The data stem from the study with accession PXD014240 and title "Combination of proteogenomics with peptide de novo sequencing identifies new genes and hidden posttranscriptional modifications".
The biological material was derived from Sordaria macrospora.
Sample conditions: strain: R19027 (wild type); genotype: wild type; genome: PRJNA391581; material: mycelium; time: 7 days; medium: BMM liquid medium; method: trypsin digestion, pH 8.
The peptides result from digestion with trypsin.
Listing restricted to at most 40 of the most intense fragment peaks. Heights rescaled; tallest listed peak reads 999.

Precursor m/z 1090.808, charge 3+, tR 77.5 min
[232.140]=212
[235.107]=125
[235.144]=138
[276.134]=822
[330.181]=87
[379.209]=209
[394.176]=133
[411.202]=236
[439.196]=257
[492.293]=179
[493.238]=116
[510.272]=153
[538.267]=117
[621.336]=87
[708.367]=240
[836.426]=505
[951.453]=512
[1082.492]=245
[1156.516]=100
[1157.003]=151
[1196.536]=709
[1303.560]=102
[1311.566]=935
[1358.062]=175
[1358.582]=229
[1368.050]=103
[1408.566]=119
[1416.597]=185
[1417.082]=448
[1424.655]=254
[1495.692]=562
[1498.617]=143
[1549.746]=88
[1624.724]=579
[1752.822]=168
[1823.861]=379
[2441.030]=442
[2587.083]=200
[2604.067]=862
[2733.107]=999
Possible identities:
#1 GFAYVEYEDEEDAKEAIDNMDQSELFGR: 99%
Mods: none | Calculated monoisotopic mass: 3269.3983 Da | Cleavages seen: 19 of 27 | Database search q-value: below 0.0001 | Taxon: Sordaria macrospora | Precursor neutral mass: 3269.402 Da | Order not shown by the fragments: G1-A3, E6-Y7, E8-D12, G27-R28
Annotation: 232.14 = y2, 235.11 = int(AY), 276.13 = b3, 379.21 = y3, 411.20 = a4, 439.20 = b4, 492.29 = y4, 510.27 = a5, 538.27 = b5, 621.34 = y5, 708.37 = y6, 836.43 = y7, 951.45 = y8, 1082.49 = y9, 1196.54 = y10, 1311.57 = y11, 1358.06 = y23-H2O^2+, 1424.66 = y12, 1495.69 = y13, 1624.72 = y14, 1752.82 = y15, 1823.86 = y16, 2441.03 = y21, 2587.08 = y22-NH3